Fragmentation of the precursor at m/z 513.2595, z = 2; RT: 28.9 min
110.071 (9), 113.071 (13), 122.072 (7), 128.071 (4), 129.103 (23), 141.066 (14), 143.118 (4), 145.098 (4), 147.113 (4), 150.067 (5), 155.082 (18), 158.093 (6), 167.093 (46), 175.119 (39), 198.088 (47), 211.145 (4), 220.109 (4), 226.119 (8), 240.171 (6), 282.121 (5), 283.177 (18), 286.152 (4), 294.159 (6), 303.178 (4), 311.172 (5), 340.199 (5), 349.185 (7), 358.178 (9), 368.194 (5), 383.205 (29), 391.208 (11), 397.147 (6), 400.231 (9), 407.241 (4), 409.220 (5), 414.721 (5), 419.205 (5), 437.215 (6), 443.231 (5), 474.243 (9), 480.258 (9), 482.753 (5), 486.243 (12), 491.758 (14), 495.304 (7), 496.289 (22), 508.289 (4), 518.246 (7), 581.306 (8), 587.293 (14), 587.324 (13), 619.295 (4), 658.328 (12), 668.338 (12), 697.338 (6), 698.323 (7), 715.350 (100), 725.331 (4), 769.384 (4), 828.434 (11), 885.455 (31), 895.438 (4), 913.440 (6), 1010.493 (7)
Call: (carb)-PGIGATHSSR (confidence 99%)
Mods: carbamylation on the N-terminus
Elemental formula: C41H68N16O15
Precursor mass error: -0.5 ppm
Cleavages seen: 8 of 9
Source protein: Small ribosomal subunit protein uS19 (RPS15, P62841)
Precursor neutral mass: 1024.504 Da
Residues the ladder does not order: none
Ions assigned: {"715.350": "y7", "198.088": "b2", "175.119": "y1", "885.455": "y9", "283.177": "a3", "141.066": "b1", "587.293": "y5", "113.071": "a1", "658.328": "y6", "486.243": "y4", "828.434": "y8", "110.071": "H immonium", "358.178": "y7^2+", "349.185": "y3", "698.323": "y7-NH3", "697.338": "y7-H2O", "158.093": "y1-NH3", "443.231": "y9^2+", "311.172": "b3", "340.199": "a4", "414.721": "y8^2+", "368.194": "b4"}

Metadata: Taxonomy: Homo sapiens. Sample conditions: clinical group: histologically normal; time: fetal; material: placenta; extract: basic reversed-phase peptide fractionation; method: basic reversed-phase fractionation, LTQ Orbitrap Elite; fraction: 09. Peptides were produced with trypsin as the protease. Peptides were fragmented with HCD.